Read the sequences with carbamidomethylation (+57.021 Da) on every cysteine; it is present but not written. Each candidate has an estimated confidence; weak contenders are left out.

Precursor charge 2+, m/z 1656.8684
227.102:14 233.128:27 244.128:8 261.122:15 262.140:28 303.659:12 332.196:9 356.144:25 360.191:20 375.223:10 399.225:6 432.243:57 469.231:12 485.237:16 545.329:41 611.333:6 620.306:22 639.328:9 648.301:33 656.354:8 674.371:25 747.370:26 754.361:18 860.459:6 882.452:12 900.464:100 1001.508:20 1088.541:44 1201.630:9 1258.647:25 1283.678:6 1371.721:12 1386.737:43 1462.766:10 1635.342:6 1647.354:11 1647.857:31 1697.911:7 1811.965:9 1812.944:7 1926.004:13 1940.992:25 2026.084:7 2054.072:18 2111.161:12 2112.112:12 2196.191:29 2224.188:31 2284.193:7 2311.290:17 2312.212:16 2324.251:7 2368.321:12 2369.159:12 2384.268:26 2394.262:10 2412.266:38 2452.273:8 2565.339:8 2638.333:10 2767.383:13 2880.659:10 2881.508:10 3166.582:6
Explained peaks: none
Possible peptides: unidentified
Observed mass: 3311.722 Da

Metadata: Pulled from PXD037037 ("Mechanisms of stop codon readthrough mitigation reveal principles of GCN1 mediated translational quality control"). Organisms in this study: Caenorhabditis elegans and Homo sapiens. Proteolysis was carried out with trypsin. Data were collected with HCD fragmentation on Q Exactive HF.